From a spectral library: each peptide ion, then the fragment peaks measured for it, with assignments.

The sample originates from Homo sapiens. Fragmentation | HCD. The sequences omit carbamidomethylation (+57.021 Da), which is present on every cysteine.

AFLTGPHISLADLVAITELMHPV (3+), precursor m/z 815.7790
191.118 13 a2
201.124 11 int. IS
215.139 53 y2
219.113 21 b2
235.120 9 int. PH
269.107 17 int. MH
332.198 8 b3
334.188 18 y3-H2O
344.183 7 int. ITE
352.198 40 y3
382.193 8 int. LMH
483.238 19 y4
584.285 12
596.325 19 y5
603.320 8 b12-H2O(2+)
612.324 24 b12(2+)
654.869 11
668.869 23 b13(2+)
697.376 13
718.400 14 b14(2+)
725.365 38 y6
753.919 8 b15(2+)
768.411 10
791.404 13
796.405 22
826.413 60 y7
837.463 15 b8
852.442 11
892.451 19
939.498 35 y8
1005.539 19
1010.534 52 y9
1037.576 11 b10
1108.616 13 b11
1110.610 8
1152.601 8
1223.645 100 b12
1336.729 63 b13
1435.803 15 b14
1506.835 21 b15
Confidence: 0.99

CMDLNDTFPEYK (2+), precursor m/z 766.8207
120.081 25 imm. F
129.102 25 y1-H2O
130.087 10 y1-NH3
136.076 20 imm. Y
147.113 30 y1
152.057 6
159.092 20
162.900 5
199.054 9
201.123 29 int. DL-CO
220.134 6
227.102 10 int. PE
228.134 11 int. LN
229.118 6 int. DL
247.057 13
275.049 17
292.166 6 y2-H2O
310.176 46 y2
343.234 7
379.026 6
390.081 38
421.205 7 y3-H2O
439.218 9 y3
475.165 12
483.008 6
503.164 25
536.270 100 y4
598.172 6
609.205 5
617.358 6
683.337 12 y5
784.391 23 y6
899.407 35 y7
1013.458 52 y8
1036.378 7
1336.177 7
1490.606 7
Confidence: 0.99

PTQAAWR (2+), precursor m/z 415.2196
129.103 4
159.774 3
171.113 42 a2
171.145 3
175.119 20 y1
181.097 6 b2-H2O
191.166 3
199.108 16 b2
216.594 4
217.916 3
234.449 3
278.690 3
290.474 4
307.165 4
309.156 7 b3-H2O
344.174 5 y2-NH3
344.976 6
356.846 4
361.197 5 y2
432.234 18 y3
503.273 52 y4
539.624 4
614.306 8 y5-NH3
631.332 81 y5
688.344 7
715.365 6
732.378 100 y6
736.863 4
742.364 5
Confidence: 0.99